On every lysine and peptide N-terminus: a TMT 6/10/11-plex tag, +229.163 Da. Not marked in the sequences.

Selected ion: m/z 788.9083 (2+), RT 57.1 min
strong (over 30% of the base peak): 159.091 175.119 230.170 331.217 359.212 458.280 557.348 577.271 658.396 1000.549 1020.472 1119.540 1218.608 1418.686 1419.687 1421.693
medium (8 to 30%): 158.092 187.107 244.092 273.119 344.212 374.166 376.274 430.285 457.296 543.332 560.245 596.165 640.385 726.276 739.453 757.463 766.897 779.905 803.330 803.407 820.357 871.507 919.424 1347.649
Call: EVVTVNEWTDR - 0.99
Modifications: only the fixed ones
Formula: C66[13C]4H110N17[15N]O23
Calculated mass: 1575.8096 Da
Bonds covered: 8 of 10
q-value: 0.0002
Measured neutral mass: 1575.802 Da
Residues the ladder does not order: W8-D10
Explained peaks: 158.092: y1-NH3; 159.091: immonium W; 175.119: y1; 230.170: whole tag; 244.092: int. NE; 273.119: y2-NH3; 331.217: a1; 359.212: b1; 374.166: y3-NH3; 430.285: a2; 458.280: b2; 557.348: b3; 560.245: y4-NH3; 577.271: y4; 640.385: b4-H2O; 658.396: b4; 739.453: b5-H2O; 757.463: b5; 779.905: precursor-H2O++; 803.330: y6-NH3; 820.357: y6; 871.507: b6; 919.424: y7; 1000.549: b7; 1020.472: y8; 1119.540: y9; 1218.608: y10

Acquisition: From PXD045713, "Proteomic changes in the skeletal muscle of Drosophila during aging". Species of origin: Drosophila melanogaster. Conditions of this sample: run type: fraction series; strain: w1118; material: thorax (skeletal muscle), male; mixed conditions: age 1 week and 8 weeks; fraction: 5. Peptides were generated by digestion with trypsin. The spectra come from Orbitrap Fusion, and fragmentation was by HCD.